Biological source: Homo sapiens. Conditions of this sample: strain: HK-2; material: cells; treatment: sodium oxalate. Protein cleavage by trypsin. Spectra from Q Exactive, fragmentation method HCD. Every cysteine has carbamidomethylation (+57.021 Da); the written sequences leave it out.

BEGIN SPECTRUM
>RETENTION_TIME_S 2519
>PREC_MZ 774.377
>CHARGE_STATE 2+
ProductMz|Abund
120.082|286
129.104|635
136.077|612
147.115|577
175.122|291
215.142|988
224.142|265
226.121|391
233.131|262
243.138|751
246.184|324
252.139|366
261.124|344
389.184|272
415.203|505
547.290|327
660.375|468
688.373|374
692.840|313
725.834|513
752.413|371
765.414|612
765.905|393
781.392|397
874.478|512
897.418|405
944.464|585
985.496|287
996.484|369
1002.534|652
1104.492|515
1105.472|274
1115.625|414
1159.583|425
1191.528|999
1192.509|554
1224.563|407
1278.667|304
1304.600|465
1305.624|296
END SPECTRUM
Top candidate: YPQYVIEYTEDK
Probability correct: 0.99
Modifications: none; Calculated mass: 1546.7191 Da; Cleavages seen: 6 of 11; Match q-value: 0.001; Protein match: Zinc finger CCCH-type antiviral protein 1 (ZC3HAV1, Q7Z2W4); Protein's organism: Homo sapiens; Stretches of unproven order: I6-D11
Peak identities:
147.115,y(1) +K
897.418,y(7)
996.484,y(8) +V
692.840,y(11)^2 +PQY
261.124,b(2) +YP
389.184,b(3) +Q
129.104,y(1)-H2O
233.131,a(2)
136.077,immonium Y